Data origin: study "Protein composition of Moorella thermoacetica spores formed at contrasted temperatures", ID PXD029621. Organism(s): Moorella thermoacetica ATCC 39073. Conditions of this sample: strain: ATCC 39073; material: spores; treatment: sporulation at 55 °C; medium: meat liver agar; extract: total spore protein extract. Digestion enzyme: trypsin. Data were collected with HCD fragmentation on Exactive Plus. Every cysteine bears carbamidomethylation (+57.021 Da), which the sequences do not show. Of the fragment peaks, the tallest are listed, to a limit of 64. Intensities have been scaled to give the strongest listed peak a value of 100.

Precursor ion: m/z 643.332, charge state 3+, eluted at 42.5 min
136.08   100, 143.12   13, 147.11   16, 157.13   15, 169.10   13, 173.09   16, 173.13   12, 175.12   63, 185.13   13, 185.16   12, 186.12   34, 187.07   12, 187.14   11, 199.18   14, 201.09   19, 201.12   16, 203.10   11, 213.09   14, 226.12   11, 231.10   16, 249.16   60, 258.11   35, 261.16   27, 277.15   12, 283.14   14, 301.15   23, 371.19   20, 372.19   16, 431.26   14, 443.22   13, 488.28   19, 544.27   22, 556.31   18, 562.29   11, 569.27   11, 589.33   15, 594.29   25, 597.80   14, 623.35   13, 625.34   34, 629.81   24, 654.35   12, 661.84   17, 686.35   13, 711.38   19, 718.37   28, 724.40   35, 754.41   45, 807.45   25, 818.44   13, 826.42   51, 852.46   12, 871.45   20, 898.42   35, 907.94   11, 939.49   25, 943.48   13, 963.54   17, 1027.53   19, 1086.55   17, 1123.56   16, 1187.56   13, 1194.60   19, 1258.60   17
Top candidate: LYTEVPREADPLGPENK
How sure: strong, 95%
Other candidates: nothing close
Theoretical neutral mass: 1926.9687 Da | Explained intensity: 30% | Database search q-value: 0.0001
Fragment matches:
ion	m/z
Imm-Y	136.08
y1	147.11
a2	249.16
y2	261.16
b2	277.15
y3-18	372.19
y5	544.27
int(PREAD)	569.27
y12^2	661.84
y13^2	711.38
y7	754.41
y15^2	826.42
y16^2	907.94
Probably mixed in: GKDAAIIACGVM[Oxidation]VHEALR, charge 3, m/z 643.00; its peaks: y1 175.12, b2 186.12, b3 301.15, b5 443.22, y4 488.28, b6 556.31, y5 625.34, y6 724.40, y7 871.45, y9 1027.53, y11 1258.60